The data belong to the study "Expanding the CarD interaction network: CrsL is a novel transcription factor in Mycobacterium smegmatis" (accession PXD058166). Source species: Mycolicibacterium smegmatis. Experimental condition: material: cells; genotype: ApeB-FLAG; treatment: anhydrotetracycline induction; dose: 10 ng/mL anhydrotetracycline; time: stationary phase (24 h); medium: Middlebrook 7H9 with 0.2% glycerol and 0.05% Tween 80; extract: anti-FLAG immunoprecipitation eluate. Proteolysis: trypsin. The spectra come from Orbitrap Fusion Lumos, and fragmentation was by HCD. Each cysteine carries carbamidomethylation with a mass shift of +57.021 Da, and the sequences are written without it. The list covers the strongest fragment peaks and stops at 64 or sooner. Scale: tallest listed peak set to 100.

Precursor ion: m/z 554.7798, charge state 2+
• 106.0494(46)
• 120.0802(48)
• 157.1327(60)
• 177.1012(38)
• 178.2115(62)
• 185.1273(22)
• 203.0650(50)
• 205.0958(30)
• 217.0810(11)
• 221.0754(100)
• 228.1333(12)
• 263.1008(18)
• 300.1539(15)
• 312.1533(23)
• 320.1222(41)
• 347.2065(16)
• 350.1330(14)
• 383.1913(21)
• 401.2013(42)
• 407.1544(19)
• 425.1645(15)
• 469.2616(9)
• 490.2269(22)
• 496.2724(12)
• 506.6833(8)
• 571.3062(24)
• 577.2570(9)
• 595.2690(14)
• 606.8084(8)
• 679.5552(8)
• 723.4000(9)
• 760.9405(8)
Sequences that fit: {"ALDTLGLGFDS": "secure, 99%"}
Chemical formula: C49H77N11O18
Matched intensity: 80%
Fragment ions:
106.0494,y1
120.0802,imm. F
157.1327,a2
177.1012,internal GF-CO
185.1273,b2
203.0650,y2-H2O
205.0958,internal GF
217.0810,internal DT
221.0754,y2
228.1333,internal GLG
263.1008,internal FD
300.1539,b3
320.1222,internal GFD
350.1330,y3-H2O
383.1913,b4-H2O
401.2013,b4
407.1544,y4-H2O
425.1645,y4
496.2724,b5-H2O
571.3062,b6
577.2570,y6-H2O
595.2690,y6
723.4000,b8-H2O